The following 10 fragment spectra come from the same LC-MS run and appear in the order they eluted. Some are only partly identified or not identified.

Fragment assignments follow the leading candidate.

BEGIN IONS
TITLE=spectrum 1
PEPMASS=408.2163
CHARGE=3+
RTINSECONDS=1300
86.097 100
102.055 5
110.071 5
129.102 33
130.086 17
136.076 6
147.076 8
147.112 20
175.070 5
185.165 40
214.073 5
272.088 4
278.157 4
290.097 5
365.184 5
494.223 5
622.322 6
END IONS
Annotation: y1 147.11, y3 365.18, y4 494.22, y5 622.32, y1-H2O 129.10, y1-NH3 130.09, a2 185.17, internal SS-CO 147.08, internal SS 175.07, internal SSD-H2O 272.09, internal SSD 290.10, imm(L/I) 86.10, imm(E) 102.06
Possible identities:
* VISSDVKESMK 99%
PTMs: none
Share of listed intensity explained: 93%

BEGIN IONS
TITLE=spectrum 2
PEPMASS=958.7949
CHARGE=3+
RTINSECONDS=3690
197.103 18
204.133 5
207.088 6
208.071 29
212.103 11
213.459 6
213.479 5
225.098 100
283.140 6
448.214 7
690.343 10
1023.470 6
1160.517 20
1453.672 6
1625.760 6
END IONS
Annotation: y4 448.21, y6 690.34, y9 1023.47, y10 1160.52, y13 1453.67, y15 1625.76, b2 225.10, b2-H2O 207.09, a2 197.10, internal PN 212.10, internal PNA 283.14
Possible identities:
* SHPNAGETVTLAATAGHVHAFDIESGER 90%
PTMs: none
Share of listed intensity explained: 81%

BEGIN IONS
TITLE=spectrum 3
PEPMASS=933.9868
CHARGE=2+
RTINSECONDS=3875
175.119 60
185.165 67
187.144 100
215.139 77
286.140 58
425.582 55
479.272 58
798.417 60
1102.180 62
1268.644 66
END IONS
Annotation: y1 175.12, y8 798.42, y13 1268.64, b2 215.14, a2 187.14, internal VDA 286.14
Possible identities:
* TIVDAVNAGDLATATAAHR 60%

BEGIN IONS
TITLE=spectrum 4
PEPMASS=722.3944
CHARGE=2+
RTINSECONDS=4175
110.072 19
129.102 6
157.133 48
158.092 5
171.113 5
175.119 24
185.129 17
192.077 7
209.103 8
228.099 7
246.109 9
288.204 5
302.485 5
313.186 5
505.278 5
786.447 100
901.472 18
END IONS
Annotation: y1 175.12, y5 505.28, y8 786.45, y9 901.47, b2 185.13, y1-NH3 158.09, a2 157.13, internal SGT-H2O 228.10, internal SGT 246.11
Possible identities:
* ALSGTLDPLASGVSR 90%
PTMs: none
Share of listed intensity explained: 80%

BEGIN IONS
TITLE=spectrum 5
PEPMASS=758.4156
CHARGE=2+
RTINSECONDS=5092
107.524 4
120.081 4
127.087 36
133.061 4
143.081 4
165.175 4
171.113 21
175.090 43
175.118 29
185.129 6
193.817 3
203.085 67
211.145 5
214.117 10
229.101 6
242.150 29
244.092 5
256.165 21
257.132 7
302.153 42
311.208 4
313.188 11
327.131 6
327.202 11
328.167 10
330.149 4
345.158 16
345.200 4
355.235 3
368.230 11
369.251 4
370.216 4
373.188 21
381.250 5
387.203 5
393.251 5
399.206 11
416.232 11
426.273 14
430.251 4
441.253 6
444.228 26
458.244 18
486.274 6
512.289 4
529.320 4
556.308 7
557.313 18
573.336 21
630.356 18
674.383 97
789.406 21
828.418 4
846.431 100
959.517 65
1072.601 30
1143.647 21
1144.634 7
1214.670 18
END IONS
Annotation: y1 175.12, y5 573.34, y6 674.38, y7 789.41, y8 846.43, y9 959.52, y10 1072.60, y11 1143.65, y12 1214.67, b2 203.09, b3 302.15, b4 373.19, b5 444.23, b6 557.31, y5-NH3 556.31, y8-H2O 828.42, a2 175.09, a5 416.23, a6 529.32, internal AA 143.08, internal VA 171.11, internal AL 185.13, internal VAA 242.15, internal AAL 256.17, internal VAAL 355.24, internal AALL 369.25
Possible identities:
* AMVAALLGDTPSTLR 99%
PTMs: none
Share of listed intensity explained: 73%

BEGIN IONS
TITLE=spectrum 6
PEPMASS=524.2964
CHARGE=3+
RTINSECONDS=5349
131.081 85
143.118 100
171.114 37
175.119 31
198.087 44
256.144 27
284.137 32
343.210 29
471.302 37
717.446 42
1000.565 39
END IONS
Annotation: y1 175.12, y3 343.21, y4 471.30, y6 717.45, y8 1000.57, b3-H2O 198.09, a2 131.08, internal GL-CO 143.12, internal GL 171.11, internal PW-CO 256.14, internal PW 284.14
Possible identities:
* ASGLELPWFVKPAR 90%
PTMs: none
Share of listed intensity explained: 100%

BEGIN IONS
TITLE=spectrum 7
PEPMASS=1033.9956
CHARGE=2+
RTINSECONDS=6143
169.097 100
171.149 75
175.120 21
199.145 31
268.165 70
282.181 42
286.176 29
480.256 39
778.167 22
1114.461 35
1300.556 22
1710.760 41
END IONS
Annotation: y1 175.12, y4 480.26, y9 1114.46, y10 1300.56, y14 1710.76, b2 199.15, b3 286.18, b3-H2O 268.17, a2 171.15, internal AP 169.10, internal PAL 282.18
Possible identities:
* VVSAPALEWFDEQDAAYR 90%
PTMs: none
Share of listed intensity explained: 96%

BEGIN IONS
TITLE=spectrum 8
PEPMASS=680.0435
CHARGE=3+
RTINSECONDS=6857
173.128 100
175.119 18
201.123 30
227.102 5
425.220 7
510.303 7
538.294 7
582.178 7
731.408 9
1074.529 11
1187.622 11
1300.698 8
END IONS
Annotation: y1 175.12, y6 731.41, y9 1074.53, y10 1187.62, y11 1300.70, b2 201.12, a2 173.13
Possible identities:
* TVILSSHLIDEVSNLLER 90%
PTMs: none
Share of listed intensity explained: 85%

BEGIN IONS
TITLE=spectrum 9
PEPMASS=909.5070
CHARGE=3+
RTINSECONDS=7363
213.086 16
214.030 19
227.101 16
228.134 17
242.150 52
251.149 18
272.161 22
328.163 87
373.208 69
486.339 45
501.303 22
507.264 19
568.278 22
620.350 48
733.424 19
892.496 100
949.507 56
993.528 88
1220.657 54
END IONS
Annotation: y4 486.34, y8 892.50, y9 993.53, y11 1220.66, b2 251.15, b4 507.26, b5 620.35, b6 733.42, b8 949.51, internal DP 213.09, internal LN 228.13, internal QL 242.15, internal LTG 272.16
Possible identities:
* LHQQLITDPFTVLNLTGAYDVIVR 90%
PTMs: none
Share of listed intensity explained: 70%

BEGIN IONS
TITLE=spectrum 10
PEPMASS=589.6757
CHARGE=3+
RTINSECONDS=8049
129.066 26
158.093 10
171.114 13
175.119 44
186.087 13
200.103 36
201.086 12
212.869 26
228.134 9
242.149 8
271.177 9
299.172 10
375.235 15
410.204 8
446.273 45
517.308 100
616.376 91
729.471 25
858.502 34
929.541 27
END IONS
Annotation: y1 175.12, y3 375.24, y4 446.27, y5 517.31, y6 616.38, y7 729.47, y8 858.50, y9 929.54, b2 129.07, b3 200.10, y1-NH3 158.09, y2-NH3 271.18, b5-NH3 410.20, internal AV 171.11, internal NA 186.09, internal AE 201.09, internal LN 228.13, internal QI 242.15, internal ALN 299.17
Possible identities:
* GAALNAVQIAEIVAASLR 99%
PTMs: none
Share of listed intensity explained: 95%

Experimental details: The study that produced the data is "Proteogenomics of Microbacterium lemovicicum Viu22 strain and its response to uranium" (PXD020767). Origin (species): Microbacterium sp. LEw-1055. The digesting enzyme was trypsin. Acquisition was done on Q Exactive HF.